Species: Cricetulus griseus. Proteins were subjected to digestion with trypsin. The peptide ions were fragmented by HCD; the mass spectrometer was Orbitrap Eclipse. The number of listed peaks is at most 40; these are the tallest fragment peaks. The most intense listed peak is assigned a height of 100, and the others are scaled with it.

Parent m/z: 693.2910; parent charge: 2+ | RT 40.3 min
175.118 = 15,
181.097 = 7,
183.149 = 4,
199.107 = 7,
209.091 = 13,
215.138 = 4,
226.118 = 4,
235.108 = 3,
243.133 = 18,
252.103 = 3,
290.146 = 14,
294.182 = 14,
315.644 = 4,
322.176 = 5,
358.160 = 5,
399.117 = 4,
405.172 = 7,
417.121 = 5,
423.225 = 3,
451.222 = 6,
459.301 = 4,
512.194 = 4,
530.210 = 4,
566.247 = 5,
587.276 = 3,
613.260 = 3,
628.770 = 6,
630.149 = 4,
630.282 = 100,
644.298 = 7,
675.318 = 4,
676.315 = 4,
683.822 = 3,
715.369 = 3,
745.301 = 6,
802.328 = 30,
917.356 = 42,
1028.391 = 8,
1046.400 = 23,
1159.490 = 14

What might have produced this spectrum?
EPLEDGDPQDDR
Chance of being right: 0.99
Alternatives: nothing close

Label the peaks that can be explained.
y_1 175.118, a_2 199.107, b_2-H2O 209.091, LE-CO internal 215.138, PQ internal 226.118, LE internal 243.133, y_2 290.146, b_3-H2O 322.176, LED internal 358.160, y_3 405.172, EDGD internal 417.121, b_4-H2O 451.222, b_5-H2O 566.247, y_5-NH3 613.260, y_11^2 628.770, y_5 630.282, y_6 745.301, y_7 802.328, y_8 917.356, y_9-H2O 1028.391, y_9 1046.400, y_10 1159.490

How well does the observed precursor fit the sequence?
Theoretical m/z 693.2944; mass error -4.9 ppm.